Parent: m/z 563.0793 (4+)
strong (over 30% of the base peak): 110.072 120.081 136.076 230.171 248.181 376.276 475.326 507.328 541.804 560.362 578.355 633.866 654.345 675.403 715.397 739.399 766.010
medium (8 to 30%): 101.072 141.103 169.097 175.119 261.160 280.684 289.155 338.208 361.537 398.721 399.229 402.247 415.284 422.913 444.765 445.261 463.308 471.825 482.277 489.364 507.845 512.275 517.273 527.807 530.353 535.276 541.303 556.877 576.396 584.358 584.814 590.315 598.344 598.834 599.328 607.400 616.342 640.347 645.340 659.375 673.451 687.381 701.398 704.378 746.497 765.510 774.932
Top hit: [TMT6plex]-LVTPHGESEQIGVIPSK[TMT6plex]
Est. probability: 99%
Molecular formula: C95[13C]8H171N23[15N]2O30; Theoretical neutral mass: 2248.2833 Da; Protein: Disks large homolog 3 (Dlg3, Q62936); Organism: Rattus norvegicus; Residues whose order the peaks leave open: L1-E7, S8-E9, I11-G12
Peak identities: 376.276 [y_1] | 463.308 [y_2] | 560.362 [y_3] | 280.684 [y_3^2] | 673.451 [y_4] | 482.277 [b_7^2] | 590.315 [b_9^2] | 654.345 [b_10^2] | 739.399 [b_12^2] | 645.340 [b_10-18^2] | 101.072 [immonium Q] | 110.072 [immonium H] | 230.171 [whole tag]

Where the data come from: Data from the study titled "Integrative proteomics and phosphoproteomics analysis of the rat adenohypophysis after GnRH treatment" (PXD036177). Organism(s): Rattus norvegicus. The sample: material: adenohypophysis; multiplexed conditions: negative control and GnRH (gonadorelin) treated. Digestion of the proteins employed trypsin. Fragment spectra were generated by HCD and measured on Q Exactive HF.